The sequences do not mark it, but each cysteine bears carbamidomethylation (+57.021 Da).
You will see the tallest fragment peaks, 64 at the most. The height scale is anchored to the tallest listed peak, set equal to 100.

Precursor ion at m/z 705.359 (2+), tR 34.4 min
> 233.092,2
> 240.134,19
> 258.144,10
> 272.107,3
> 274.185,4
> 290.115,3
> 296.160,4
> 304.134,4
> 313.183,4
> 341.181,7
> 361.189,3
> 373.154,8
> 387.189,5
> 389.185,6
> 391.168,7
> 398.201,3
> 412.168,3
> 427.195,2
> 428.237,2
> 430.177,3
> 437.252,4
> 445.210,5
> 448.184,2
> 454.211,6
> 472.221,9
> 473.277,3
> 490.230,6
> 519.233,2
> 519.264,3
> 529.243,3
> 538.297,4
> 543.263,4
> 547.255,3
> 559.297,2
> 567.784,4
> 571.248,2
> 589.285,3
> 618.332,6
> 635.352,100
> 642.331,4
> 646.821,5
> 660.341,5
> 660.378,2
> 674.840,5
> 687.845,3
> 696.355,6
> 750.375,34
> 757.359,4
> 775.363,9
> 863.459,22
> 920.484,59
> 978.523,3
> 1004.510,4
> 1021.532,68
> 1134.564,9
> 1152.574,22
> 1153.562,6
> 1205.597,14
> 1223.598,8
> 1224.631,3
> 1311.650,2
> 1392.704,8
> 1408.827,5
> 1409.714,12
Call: VSAMTGLDPTYVR
Chance of being right: 0.99
Modified residues: none
Molecular formula: C61H100N16O20S
Intensity explained: 81%
Bond coverage: 10 of 12
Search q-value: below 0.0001
Neutral mass: 1408.703 Da
Order taken from the database: V1-S2, V12-R13
Interpreted peaks:
ion	m/z
y5+	635.35
y9+	1021.53
y8+	920.48
y6+	750.38
y7+	863.46
y10+	1152.57
b3-H2O+	240.13
y11-H2O+	1205.60
p+	1409.71
b3+	258.14
b5-H2O+	472.22
y10-H2O+	1134.56
b8+	775.36
y11+	1223.60
b5+	490.23
b4+	389.19
y5-NH3+	618.33
p-H2O++	696.36
b7+	660.34
y12-H2O++	646.82
TGLD internal	387.19
AMT internal	304.13
b8-H2O+	757.36
y9-NH3+	1004.51
y2+	274.19
y4+	538.30
y10-H2O++	567.78
b7-H2O+	642.33
y3+	437.25
b6-H2O+	529.24
a4+	361.19
SAM internal	290.12
SAM-H2O internal	272.11
b6+	547.26

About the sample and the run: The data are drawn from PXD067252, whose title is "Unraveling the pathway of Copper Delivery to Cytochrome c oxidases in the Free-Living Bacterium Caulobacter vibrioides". Sampled organism(s): Caulobacter vibrioides NA1000. Experimental condition: strain: NA1000; material: whole cells. Protease used: trypsin. Recorded on timsTOF Pro.